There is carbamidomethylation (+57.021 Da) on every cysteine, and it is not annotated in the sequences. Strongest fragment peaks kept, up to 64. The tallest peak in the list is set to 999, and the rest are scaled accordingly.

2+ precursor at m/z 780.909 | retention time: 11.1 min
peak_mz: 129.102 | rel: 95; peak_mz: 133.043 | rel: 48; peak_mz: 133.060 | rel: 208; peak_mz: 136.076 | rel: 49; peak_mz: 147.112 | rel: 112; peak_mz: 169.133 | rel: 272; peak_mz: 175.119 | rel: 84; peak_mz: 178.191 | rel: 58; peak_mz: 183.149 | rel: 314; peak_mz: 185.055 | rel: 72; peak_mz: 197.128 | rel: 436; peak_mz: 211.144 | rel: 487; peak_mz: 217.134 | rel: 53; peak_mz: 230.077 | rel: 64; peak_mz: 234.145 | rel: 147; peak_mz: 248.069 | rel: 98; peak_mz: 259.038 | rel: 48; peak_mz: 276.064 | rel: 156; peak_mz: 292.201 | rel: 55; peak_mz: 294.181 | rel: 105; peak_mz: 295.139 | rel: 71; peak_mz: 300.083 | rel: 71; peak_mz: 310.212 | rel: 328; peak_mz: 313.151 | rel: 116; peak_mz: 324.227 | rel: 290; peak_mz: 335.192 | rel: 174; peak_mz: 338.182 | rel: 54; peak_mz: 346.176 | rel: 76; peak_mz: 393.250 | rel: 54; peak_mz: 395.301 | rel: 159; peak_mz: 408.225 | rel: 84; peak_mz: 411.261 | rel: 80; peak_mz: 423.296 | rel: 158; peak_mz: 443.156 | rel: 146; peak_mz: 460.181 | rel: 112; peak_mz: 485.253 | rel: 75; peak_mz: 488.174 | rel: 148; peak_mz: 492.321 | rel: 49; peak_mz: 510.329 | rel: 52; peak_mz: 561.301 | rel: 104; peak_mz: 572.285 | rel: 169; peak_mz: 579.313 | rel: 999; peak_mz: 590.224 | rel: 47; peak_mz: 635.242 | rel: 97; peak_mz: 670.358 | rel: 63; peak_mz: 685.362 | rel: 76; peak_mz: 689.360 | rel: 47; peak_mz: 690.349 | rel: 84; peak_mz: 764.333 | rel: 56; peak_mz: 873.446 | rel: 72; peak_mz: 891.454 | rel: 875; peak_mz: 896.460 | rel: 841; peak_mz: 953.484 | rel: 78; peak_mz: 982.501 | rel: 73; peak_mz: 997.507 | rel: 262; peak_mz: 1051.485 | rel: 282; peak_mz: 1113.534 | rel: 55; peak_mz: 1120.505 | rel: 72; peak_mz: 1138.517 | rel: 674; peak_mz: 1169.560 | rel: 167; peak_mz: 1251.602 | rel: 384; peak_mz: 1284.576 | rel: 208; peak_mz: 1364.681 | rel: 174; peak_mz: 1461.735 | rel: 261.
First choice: VPLLSCPSQPFTSK [confident]
Mods: only the fixed ones
Molecular formula: C70H113N17O21S
Theoretical neutral mass: 1559.8018 Da
Matched intensity: 68%
Bond coverage: 10 of 13
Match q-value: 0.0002
Observed mass: 1559.803 Da
Explained peaks:
129.102  y1-H2O+
133.043  imm(C(cam))
147.112  y1+
169.133  a2+
183.149  int(PL-CO)
197.128  b2+
211.144  int(PL)
234.145  y2+
248.069  int(SC)
292.201  b3-H2O+
295.139  int(PSQ-H2O)
310.212  b3+
313.151  int(PSQ)
324.227  int(PLL)
335.192  y3+
346.176  int(PFT)
395.301  a4+
411.261  int(PLLS)
423.296  b4+
492.321  b5-H2O+
510.329  b5+
561.301  y5-H2O+
579.313  y5+
670.358  b6+
689.360  y6-H2O+
690.349  y6-NH3+
873.446  y8-H2O+
891.454  y8+
982.501  b9+
1051.485  y9+
1120.505  y10-H2O+
1138.517  y10+
1251.602  y11+
1364.681  y12+
1461.735  y13+

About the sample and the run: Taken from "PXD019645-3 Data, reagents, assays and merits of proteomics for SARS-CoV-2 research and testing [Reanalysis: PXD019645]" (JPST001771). Protease for the digest: trypsin. Mass spectrometer used: Orbitrap Fusion Lumos.